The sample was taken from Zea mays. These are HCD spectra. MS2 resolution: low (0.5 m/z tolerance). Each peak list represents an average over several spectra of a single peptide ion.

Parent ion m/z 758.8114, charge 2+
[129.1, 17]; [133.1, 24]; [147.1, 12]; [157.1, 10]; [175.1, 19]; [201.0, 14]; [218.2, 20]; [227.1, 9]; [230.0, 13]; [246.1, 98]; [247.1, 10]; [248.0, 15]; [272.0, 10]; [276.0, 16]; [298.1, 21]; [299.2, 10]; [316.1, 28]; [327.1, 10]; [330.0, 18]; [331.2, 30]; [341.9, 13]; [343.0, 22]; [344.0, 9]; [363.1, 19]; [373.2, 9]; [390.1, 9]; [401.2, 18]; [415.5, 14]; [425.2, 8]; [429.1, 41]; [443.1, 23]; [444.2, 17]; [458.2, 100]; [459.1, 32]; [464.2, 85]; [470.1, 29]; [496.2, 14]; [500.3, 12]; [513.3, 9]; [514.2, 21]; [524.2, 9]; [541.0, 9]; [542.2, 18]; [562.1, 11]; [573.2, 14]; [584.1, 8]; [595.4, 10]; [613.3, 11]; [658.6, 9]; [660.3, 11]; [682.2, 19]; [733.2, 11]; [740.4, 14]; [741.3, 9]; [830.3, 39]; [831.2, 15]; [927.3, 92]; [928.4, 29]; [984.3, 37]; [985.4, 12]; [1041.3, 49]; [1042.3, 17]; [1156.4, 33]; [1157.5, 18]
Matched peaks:
| m/z | ion |
|---|---|
| 458.2 | y4 |
| 246.1 | y2 |
| 927.3 | y8 |
| 464.2 | y8²⁺ |
| 1041.3 | y10 |
| 830.3 | y7 |
| 984.3 | y9 |
| 1156.4 | y11 |
| 459.1 | y4 iso1 |
| 928.4 | y8 iso1 |
| 343.0 | b3-H2O or y3-H2O |
| 175.1 | y1 |
| 1157.5 | y11 iso1 |
| 1042.3 | y10 iso1 |
| 831.2 | y7 iso1 |
| 573.2 | y5 |
| 201.0 | b2 |
| 985.4 | y9 iso1 |
| 562.1 | a6 |
| 733.2 | y6 |
| 157.1 | y1-H2O |
Proposed peptide: ISC(cam)DGGPPC(cam)DPDAR (near certain)
Mods: carbamidomethylation on C3 and carbamidomethylation on C9; Formula: C59H93N19O24S2; Theoretical neutral mass: 1515.6082 Da; Matched intensity: 54%; Bond coverage: 11 of 13; Order taken from the database: I1-S2, P11-D12